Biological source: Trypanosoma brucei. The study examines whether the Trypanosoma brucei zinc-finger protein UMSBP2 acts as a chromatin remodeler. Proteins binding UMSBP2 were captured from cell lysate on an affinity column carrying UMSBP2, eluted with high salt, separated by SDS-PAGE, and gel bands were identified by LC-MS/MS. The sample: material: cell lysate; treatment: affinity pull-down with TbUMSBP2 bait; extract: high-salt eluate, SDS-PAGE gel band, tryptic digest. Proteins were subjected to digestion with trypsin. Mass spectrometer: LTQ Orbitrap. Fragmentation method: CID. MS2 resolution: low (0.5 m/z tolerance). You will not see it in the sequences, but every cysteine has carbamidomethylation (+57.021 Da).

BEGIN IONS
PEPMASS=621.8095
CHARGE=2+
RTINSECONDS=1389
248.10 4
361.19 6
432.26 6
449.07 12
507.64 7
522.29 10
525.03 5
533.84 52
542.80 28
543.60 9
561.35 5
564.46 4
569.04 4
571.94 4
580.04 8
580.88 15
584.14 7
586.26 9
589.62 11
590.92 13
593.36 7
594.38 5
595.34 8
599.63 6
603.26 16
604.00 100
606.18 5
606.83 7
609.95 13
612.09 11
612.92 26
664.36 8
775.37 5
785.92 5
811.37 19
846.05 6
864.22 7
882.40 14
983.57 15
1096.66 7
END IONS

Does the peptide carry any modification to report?
Yes. To report: oxidation on M6.

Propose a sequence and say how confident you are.
SATTAM(+15.99)MTALTK - very likely

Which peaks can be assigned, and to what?
533.84 y10-18^2; 542.80 y10^2; 612.92 precursor-18^2; 811.37 b8 or y7; 983.57 y9; 882.40 b9 or y8; 664.36 y6; 1096.66 b11; 561.35 b6-18; 248.10 y2